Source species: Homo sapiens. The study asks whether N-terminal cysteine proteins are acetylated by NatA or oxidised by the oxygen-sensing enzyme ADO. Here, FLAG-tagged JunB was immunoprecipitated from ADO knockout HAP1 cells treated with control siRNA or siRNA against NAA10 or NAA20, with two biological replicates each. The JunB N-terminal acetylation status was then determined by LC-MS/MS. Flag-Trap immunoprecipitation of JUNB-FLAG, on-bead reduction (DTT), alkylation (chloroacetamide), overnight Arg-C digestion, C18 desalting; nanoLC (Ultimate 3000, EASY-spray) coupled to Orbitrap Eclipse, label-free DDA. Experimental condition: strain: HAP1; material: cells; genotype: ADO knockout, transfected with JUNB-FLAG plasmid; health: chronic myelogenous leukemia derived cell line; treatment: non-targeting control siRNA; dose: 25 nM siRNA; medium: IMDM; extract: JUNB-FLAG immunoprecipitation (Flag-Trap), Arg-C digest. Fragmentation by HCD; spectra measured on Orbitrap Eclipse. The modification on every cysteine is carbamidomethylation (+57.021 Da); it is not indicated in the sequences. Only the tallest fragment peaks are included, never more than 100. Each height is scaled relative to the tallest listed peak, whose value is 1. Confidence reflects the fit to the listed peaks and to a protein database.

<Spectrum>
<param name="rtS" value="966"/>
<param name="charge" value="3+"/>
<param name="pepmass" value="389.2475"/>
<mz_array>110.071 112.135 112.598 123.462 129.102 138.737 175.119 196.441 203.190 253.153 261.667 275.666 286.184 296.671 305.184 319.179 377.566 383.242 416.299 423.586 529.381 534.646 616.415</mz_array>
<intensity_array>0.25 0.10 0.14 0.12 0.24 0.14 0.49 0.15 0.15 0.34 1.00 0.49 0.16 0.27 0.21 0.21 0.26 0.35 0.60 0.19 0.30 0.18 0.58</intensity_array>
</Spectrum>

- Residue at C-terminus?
  The residue is arginine (R).

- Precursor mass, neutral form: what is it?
  It is 1164.721 Da, since (m/z − 1.00728) × 3 gives that value.

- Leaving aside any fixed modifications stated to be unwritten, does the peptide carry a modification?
  The answer is no.

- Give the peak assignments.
  110.07: immonium H, 175.12: y1, 275.67: b4++, 286.18: y2-NH3, 319.18: b5++, 383.24: prec-H2O+++, 416.30: y3, 529.38: y4, 616.42: y5

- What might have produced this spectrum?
    RKQHSLLKR	near certain, 99%

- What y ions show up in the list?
  y1, y3, y4 and y5.